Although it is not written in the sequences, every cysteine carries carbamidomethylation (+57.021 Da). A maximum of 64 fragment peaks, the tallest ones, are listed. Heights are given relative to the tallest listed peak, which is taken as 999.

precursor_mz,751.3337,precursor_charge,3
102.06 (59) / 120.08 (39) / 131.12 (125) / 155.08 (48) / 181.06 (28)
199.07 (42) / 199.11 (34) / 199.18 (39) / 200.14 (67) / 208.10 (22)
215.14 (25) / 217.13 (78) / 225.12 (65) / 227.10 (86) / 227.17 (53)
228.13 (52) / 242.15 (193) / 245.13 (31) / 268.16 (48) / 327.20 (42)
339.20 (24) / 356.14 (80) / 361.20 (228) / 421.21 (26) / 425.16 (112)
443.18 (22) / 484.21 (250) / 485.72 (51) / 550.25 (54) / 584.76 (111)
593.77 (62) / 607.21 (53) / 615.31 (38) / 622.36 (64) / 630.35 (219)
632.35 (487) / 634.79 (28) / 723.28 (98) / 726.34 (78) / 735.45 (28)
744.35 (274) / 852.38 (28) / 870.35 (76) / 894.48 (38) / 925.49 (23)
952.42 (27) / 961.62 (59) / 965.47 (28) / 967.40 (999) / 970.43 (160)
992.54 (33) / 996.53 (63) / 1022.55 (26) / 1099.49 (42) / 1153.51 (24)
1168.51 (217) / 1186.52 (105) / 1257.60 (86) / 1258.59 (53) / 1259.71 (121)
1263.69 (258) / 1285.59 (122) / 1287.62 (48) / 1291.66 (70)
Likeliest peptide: EIRSEEPEESVPFSCDWR 0.99
PTMs: only the fixed ones; Theoretical neutral mass: 2250.9852 Da; Bonds covered: 10 of 17; Observed mass: 2250.979 Da
Fragment matches: y7 967.40 | b6 744.35 | y7++ 484.21 | y2 361.20 | b10-H2O 1168.51 | b11 1285.59 | b10-H2O++ 584.76 | b10 1186.52 | y5 723.28 | int. EP 227.10 | int. EEP 356.14 | b6-H2O 726.34 | int. PF-CO 217.13 | y6 870.35 | b2-H2O 225.12 | b10++ 593.77 | a1 102.06 | b9++ 550.25 | int. PFSCD 607.21 | b8++ 485.72 | b9 1099.49 | Imm-F 120.08 | b5 615.31 | int. EP-CO 199.11 | int. PF 245.13 | b11-NH3++ 634.79 | b7++ 421.21 | a2 215.14 | y9 1153.51 | int. SEEP 443.18

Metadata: This one is from Homo sapiens. Sample conditions: extract: whole proteome; method: triplex SILAC (light/medium/heavy), basic reversed-phase fractionation, Q Exactive; silac mix: light lenalidomide 1 uM, medium lenalidomide 10 uM, heavy DMSO; fraction: 15. enzyme=trypsin. The fragments were produced by HCD.